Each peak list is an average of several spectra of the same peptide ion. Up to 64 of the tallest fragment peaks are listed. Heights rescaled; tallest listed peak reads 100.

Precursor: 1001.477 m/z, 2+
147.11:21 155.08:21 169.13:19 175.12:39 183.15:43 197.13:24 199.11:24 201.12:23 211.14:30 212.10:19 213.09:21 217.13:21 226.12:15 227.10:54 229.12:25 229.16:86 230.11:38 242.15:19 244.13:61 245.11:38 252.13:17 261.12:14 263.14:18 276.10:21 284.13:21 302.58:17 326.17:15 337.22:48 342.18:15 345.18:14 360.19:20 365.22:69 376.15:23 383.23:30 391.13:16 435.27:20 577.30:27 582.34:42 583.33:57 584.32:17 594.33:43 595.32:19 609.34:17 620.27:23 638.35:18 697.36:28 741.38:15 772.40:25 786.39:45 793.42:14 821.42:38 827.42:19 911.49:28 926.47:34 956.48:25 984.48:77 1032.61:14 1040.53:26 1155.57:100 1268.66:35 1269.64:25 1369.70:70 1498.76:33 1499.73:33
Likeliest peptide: IDM(ox)QETIDETLDFFLR (prob. 0.99)
Modified residues: oxidation on M3 | Elemental formula: C88H136N20O31S | Theoretical neutral mass: 2000.9401 Da | Intensity explained: 28% | Protein match: Bifunctional polymyxin resistance protein ArnA (arnA, P77398) | Residues: 636-651 | Protein's organism: Escherichia coli | Order not fixed by the main ion series: I1-D2, T10-L11, F14-L15
Labelled peaks: y1 = 175.12; y3 = 435.27; y4 = 582.34; y5 = 697.36; y7 = 911.49; y8 = 1040.53; y9 = 1155.57; y10 = 1268.66; y11 = 1369.70; y12 = 1498.76; b2 = 229.12; b3 = 376.15; y6-NH3 = 793.42; a2 = 201.12; internal DM(ox)Q = 391.13; y10 iso1 = 1269.64

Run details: The material is from Escherichia coli. Fragmentation was done with HCD.